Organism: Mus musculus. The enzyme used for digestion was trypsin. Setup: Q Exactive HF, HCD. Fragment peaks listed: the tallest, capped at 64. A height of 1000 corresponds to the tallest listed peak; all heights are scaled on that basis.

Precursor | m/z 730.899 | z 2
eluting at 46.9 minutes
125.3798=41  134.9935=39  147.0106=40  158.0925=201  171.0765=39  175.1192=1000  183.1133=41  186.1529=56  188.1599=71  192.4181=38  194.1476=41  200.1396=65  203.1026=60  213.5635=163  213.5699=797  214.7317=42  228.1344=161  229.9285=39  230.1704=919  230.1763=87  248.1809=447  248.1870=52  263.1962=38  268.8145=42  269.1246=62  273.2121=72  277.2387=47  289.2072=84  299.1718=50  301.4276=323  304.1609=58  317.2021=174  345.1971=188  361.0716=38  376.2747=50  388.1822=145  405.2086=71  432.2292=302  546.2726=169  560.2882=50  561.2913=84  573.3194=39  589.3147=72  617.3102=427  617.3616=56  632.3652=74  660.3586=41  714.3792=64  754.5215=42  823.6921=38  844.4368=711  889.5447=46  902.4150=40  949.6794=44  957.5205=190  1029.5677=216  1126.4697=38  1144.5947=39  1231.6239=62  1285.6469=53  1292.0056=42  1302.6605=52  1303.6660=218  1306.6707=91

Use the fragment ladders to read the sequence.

The precursor's neutral mass is 1459.783 Da, given m/z 730.899 and charge 2+.

Starting from water plus a proton (19.018), the y series reads from the C-terminus:
y1 175.1192: +156.1014 = R
y2 304.1609: +129.0417 = E
y3 405.2086: +101.0477 = T
y5 617.3616: +212.1530 = perhaps L/I + V (order unknown)
y 1029.5677: +412.2061 = a gap that this step does not resolve
y 1144.5947: +115.0270 = D
Subtract the last y ion from the whole peptide (MH+): 316.20 = S with the terminal +229.16

b ions, from the N-terminus, starting at a proton (1.007):
b1 317.2021: +316.1948 = S with the terminal +229.16
b2 432.2292: +115.0271 = D
b3 546.2726: +114.0434 = N
b4 617.3102: +71.0376 = A
b6 844.4368: +227.1266 = perhaps A + R, or L/I + N, or Q + V (order unknown)
b7 957.5205: +113.0837 = L/I

The complement of y 405.2086 lies 99.07 from b 957.5205: V

Sequence with mass gaps: [+229.1629]-SDNA<gap 227.1266>LVTER. Any L could be I.

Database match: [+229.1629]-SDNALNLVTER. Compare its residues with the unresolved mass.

LN accounts for the 227.1266 gap (calc. 227.127).
Calculated mass 1459.783 Da; observed 1459.783 Da.

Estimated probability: 0.99
Annotation: 175.12 -> y1; 230.17 -> cleaved tag; 844.44 -> b6; 617.31 -> b4; 432.23 -> b2; 1029.57 -> y9; 158.09 -> y1-NH3; 957.52 -> b7; 317.20 -> b1; 546.27 -> b3; 228.13 -> internal LN; 388.18 -> y3-NH3; 289.21 -> a1; 589.31 -> a4; 405.21 -> y3; 200.14 -> internal LN-CO; 714.38 -> y6-NH3; 304.16 -> y2; 617.36 -> y5; 299.17 -> internal NAL; 1144.59 -> y10